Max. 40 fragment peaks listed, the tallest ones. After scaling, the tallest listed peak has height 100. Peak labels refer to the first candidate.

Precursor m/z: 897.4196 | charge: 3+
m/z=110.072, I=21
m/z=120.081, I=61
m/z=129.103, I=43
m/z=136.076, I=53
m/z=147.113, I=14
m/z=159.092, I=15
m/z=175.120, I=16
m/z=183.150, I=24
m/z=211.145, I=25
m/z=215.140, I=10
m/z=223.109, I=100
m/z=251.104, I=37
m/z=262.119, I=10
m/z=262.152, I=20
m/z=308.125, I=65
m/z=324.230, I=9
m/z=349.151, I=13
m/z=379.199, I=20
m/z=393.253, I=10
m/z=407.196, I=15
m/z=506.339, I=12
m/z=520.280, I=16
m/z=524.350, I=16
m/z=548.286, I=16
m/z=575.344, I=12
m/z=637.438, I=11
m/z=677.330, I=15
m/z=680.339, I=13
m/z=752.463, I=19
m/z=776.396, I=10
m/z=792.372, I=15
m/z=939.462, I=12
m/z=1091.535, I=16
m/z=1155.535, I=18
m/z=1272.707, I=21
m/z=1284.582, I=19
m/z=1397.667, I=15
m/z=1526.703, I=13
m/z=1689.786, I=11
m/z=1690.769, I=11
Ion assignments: y1 +K = 147.113 | y4 +HYT = 548.286 | y5 +E = 677.330 | y6 +V = 776.396 | y7 +Y = 939.462 | y9 +TD = 1155.535 | y10 +E = 1284.582 | y11 +L = 1397.667 | y12 +E = 1526.703 | y13 +Y = 1689.786 | b2 +SY = 251.104 | b3 +G = 308.125 | b4 +V = 407.196 | y1-H2O = 129.103 | a2 = 223.109 | a4 = 379.199 | int(FN) = 262.119 | int(FNS) = 349.151 | Imm-H = 110.072 | Imm-F = 120.081 | Imm-Y = 136.076
Hits:
1. SYGVVFNSFYELETDYVEHYTK: 90%
Modified residues: none
Formula: C126H172N26O40
Mass error: +5.4 ppm
Bond coverage: 13 of 21
Measured neutral mass: 2689.237 Da
Stretches of unproven order: S1-Y2, V5-F9, T14-D15, H19-T21

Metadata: Proteins were cut into peptides with trypsin. The experiment used HCD for fragmentation.